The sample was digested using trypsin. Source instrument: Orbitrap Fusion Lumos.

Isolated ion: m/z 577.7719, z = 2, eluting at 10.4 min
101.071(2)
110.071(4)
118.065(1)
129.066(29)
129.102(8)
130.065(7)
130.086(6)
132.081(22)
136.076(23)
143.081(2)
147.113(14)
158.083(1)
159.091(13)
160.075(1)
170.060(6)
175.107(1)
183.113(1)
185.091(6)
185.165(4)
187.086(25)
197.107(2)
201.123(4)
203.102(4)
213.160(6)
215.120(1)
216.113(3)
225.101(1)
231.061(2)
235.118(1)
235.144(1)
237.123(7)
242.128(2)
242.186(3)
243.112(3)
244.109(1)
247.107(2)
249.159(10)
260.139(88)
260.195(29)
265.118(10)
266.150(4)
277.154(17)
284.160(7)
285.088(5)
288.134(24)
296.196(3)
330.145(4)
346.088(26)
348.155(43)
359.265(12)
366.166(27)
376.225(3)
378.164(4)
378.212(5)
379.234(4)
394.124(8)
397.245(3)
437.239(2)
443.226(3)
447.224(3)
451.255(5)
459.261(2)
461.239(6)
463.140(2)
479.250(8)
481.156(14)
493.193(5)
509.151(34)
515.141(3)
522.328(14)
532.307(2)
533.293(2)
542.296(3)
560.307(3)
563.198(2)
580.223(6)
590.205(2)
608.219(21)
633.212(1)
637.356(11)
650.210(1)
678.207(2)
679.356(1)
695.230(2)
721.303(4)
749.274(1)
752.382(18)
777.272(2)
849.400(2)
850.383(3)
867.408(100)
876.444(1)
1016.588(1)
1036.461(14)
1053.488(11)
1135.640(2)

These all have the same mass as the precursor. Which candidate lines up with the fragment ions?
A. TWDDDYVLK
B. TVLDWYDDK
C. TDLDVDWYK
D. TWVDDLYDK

Selected: A, TWDDDYVLK. A count of matched b and y ions gives 10 for A, 3 for B, 2 for C and 4 for D.

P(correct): 0.99
Fragment assignments: y1 (147.113), y2 (260.195), y3 (359.265), y4 (522.328), y5 (637.356), y6 (752.382), y7 (867.408), y8 (1053.488), b2 (288.134), b5 (633.212), y1-H2O (129.102), y1-NH3 (130.086), y2-H2O (242.186), y7-H2O (849.400), y7-NH3 (850.383), y8-NH3 (1036.461), a2 (260.139), int VL-CO (185.165), int VL (213.160), int DD (231.061), int DDD (346.088), int YVL (376.225), int DYV (378.164), int DDY (394.124), int DDYV (493.193), int DDDY (509.151), imm(Y) (136.076), imm(W) (159.091)